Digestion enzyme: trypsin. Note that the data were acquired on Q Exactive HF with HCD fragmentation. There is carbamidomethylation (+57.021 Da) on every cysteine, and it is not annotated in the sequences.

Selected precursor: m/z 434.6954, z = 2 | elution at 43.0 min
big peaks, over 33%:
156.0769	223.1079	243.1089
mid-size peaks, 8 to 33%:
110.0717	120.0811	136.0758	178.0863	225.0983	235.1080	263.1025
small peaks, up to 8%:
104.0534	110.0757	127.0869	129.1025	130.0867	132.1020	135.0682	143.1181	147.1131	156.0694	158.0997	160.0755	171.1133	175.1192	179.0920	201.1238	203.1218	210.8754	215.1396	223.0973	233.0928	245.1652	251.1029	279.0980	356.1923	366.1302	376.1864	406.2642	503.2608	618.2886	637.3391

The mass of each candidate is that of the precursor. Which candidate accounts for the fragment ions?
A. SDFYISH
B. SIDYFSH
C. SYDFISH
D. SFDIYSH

C, i.e. SYDFISH.

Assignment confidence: 0.98
Ions assigned: 156.0769 -> y1; 243.1089 -> y2; 356.1923 -> y3; 503.2608 -> y4; 618.2886 -> y5; 251.1029 -> b2; 366.1302 -> b3; 225.0983 -> y2-H2O; 233.0928 -> b2-H2O; 223.1079 -> a2; 201.1238 -> int(IS); 235.1080 -> int(DF-CO); 263.1025 -> int(DF); 279.0980 -> int(YD); 376.1864 -> int(DFI); 110.0717 -> H immonium; 120.0811 -> F immonium; 136.0758 -> Y immonium